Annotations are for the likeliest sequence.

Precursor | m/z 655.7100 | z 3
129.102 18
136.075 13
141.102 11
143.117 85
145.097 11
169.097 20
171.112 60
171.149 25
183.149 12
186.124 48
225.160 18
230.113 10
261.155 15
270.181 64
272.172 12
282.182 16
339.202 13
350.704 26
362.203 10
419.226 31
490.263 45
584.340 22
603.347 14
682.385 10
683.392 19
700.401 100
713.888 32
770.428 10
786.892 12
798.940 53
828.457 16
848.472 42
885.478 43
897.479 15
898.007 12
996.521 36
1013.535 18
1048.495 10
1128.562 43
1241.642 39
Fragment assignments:
261.155: y2
362.203: y3
419.226: y4
490.263: y5
603.347: y6
700.401: y7
350.704: y7++
828.457: y9
885.478: y10
1013.535: y11
1128.562: y12
1241.642: y13
713.888: y14++
770.428: y15++
798.940: y16++
848.472: y17++
898.007: y18++
171.112: b2
270.181: b3
129.102: y1-H2O
682.385: y7-H2O
143.117: a2
141.102: int. AP-CO
169.097: int. AP
230.113: int. AGT
282.182: int. APL
339.202: int. GAPL
Proposed sequence: GIVVGIK[Carbamidomethyl]LDQGGAPLAGTNK (0.90)
PTMs: carbamidomethylation on K7; Calculated mass: 1964.1055 Da; Backbone bonds with an ion: 16 of 19; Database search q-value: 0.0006; Protein: Fructose-bisphosphate aldolase B (Aldob, Q91Y97); Protein's organism: Mus musculus; Order not shown by the fragments: G1-I2, G12-A13, N19-K20

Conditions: In terms of species, the sample is from Mus musculus. Cleaved with trypsin. Instrument: Orbitrap Fusion Lumos, HCD.